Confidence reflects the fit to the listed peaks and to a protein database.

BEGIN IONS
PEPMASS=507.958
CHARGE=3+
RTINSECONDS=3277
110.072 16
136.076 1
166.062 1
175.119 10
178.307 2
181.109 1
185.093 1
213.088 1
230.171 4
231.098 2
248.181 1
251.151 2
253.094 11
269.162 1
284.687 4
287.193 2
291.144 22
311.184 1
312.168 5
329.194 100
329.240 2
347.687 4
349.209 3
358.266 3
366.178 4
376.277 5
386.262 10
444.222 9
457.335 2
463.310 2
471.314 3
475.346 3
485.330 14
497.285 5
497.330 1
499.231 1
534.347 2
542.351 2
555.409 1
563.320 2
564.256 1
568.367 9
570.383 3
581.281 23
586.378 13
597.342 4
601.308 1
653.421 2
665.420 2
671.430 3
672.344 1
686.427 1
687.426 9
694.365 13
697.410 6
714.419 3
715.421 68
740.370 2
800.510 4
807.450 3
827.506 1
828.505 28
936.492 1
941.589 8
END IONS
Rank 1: (tmt)-GVVTEIIHDPGR (99%)
Theoretical neutral mass: 1520.8514 Da; Share of listed intensity explained: 87%; Cleavages seen: 10 of 11; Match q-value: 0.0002; Measured neutral mass: 1520.852 Da
Peaks accounted for: 175.12 [y1+]; 329.19 [y3+]; 444.22 [y4+]; 581.28 [y5+]; 291.14 [y5++]; 694.37 [y6+]; 347.69 [y6++]; 807.45 [y7+]; 936.49 [y8+]; 287.19 [b1+]; 386.26 [b2+]; 485.33 [b3+]; 586.38 [b4+]; 715.42 [b5+]; 828.51 [b6+]; 941.59 [b7+]; 597.34 [b9++]; 311.18 [y3-H2O+]; 312.17 [y3-NH3+]; 564.26 [y5-NH3+]; 568.37 [b4-H2O+]; 697.41 [b5-H2O+]; 358.27 [a2+]; 457.34 [a3+]; 687.43 [a5+]; 800.51 [a6+]; 185.09 [int. DP-CO]; 213.09 [int. DP]; 231.10 [int. TE]; 251.15 [int. IH]; 253.09 [int. HD]; 366.18 [int. IHD]; 110.07 [Imm-H]; 230.17 [tag ion]

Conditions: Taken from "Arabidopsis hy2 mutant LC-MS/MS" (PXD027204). Taxonomy: Arabidopsis thaliana. Experimental condition: strain: Col-4; material: seedlings; genotype: wild type; medium: half-strength Murashige and Skoog, 1% sucrose, agar; fraction: 5. Peptides were generated by digestion with trypsin. Instrument: Orbitrap Fusion Lumos (fragmentation by HCD).